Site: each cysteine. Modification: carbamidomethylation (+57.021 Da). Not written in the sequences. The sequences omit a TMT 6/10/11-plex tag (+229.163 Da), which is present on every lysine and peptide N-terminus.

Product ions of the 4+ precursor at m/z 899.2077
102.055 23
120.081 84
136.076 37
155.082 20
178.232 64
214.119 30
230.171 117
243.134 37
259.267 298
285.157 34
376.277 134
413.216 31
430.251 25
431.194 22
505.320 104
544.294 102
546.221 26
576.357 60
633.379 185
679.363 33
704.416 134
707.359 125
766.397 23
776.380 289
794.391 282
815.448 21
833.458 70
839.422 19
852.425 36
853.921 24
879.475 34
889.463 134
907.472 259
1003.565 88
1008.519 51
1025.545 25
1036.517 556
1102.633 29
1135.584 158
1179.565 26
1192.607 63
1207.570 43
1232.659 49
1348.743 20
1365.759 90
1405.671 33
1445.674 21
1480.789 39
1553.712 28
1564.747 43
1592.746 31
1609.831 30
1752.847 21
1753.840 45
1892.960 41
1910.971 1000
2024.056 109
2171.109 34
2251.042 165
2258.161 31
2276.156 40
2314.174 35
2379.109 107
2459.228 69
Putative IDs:
1) AENYSLEVGSGSFIPGFEDQLVGLEAGAEK + a sodium ion in place of a proton (+21.982 Da) (site open) [90%]
Protein match: Trigger factor (tig, P80698)
Matched peaks:
| m/z | ion |
|---|---|
| 376.277 | y1 |
| 505.320 | y2 |
| 576.357 | y3 |
| 633.379 | y4 |
| 704.416 | y5 |
| 833.458 | y6 |
| 1003.565 | y8 |
| 1102.633 | y9 |
| 1480.789 | y12 |
| 1609.831 | y13 |
| 1910.971 | y16 |
| 2024.056 | y17 |
| 2171.109 | y18 |
| 2258.161 | y19 |
| 2459.228 | y22 |
| 430.251 | b2 |
| 544.294 | b3 |
| 707.359 | b4 |
| 794.391 | b5 |
| 907.472 | b6 |
| 1036.517 | b7 |
| 1135.584 | b8 |
| 1192.607 | b9 |
| 2251.042 | b19 |
| 2379.109 | b20 |
| 815.448 | y6-18 |
| 1892.960 | y16-18 |
| 776.380 | b5-18 |
| 889.463 | b6-18 |
| 1405.671 | b12-18 |
| 679.363 | a4 |
| 766.397 | a5 |
| 879.475 | a6 |
| 1008.519 | a7 |
| 155.082 | internal PG |
| 243.134 | internal LE |
| 431.194 | internal PGFE |
| 102.055 | imm(E) |
| 120.081 | imm(F) |
| 136.076 | imm(Y) |
| 230.171 | cleaved tag |

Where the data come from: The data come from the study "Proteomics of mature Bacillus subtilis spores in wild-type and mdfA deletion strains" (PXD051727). Organism: Bacillus subtilis PY79. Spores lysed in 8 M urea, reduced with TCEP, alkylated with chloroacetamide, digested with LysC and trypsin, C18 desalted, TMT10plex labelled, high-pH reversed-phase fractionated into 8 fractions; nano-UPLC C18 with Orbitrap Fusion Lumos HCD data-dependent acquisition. The sample: strain: PY79; material: mature spores; extract: high pH reversed-phase peptide fraction; fraction: 3. Proteins were digested with trypsin.